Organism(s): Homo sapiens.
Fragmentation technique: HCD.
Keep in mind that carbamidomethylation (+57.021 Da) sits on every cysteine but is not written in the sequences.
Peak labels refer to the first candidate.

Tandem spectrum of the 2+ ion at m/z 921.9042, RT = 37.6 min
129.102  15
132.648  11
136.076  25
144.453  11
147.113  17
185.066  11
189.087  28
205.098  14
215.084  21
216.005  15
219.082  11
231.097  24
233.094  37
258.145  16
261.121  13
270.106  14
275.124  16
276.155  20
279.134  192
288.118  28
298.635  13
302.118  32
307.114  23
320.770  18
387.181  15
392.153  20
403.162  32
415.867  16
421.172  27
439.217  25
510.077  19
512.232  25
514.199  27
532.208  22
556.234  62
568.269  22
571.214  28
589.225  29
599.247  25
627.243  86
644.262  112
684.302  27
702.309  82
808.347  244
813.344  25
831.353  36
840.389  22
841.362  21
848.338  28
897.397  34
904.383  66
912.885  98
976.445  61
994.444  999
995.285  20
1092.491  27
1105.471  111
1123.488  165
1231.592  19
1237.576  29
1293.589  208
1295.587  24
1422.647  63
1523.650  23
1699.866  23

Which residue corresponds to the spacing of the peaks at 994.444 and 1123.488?
They sit 129.044 apart, and that matches glutamate (E) (residue mass 129.043).

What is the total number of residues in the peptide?
The peptide is 17 residues long.

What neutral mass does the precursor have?
1841.794 Da, which is the difference m/z − 1.00728 multiplied by 2.

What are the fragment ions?
147.113 [y1] | 276.155 [y2] | 439.217 [y3] | 568.269 [y4] | 840.389 [y7] | 897.397 [y8] | 994.444 [y9] | 1123.488 [y10] | 1293.589 [y12] | 1422.647 [y13] | 189.087 [b2] | 421.172 [b4] | 129.102 [y1-H2O] | 258.145 [y2-H2O] | 976.445 [y9-H2O] | 1105.471 [y10-H2O] | 302.118 [b3-H2O] | 403.162 [b4-H2O] | 532.208 [b5-H2O] | 589.225 [b6-H2O] | 702.309 [b7-H2O] | 831.353 [b8-H2O] | 912.885 [prec-H2O 2+] | 215.084 [int. TM-H2O] | 231.097 [int. TE] | 233.094 [int. TM] | 288.118 [int. TEG] | 556.234 [int. PGGSQE] | 136.076 [Imm-Y]

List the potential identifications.
STMTEGLEPGGSQEYEK 0.99

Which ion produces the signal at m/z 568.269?
mz=568.269; ion=y4; description=the last 4 residues (EYEK), charge 1+

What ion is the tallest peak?
That's y9 at m/z 994.444, in other words the last 9 residues (PGGSQEYEK), charge 1+.

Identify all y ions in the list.
y1, y2, y3, y4, y7, y8, y9, y10, y12 and y13.

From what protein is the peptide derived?
Ankyrin-1 (ANK1, P16157), residues 1736 to 1752.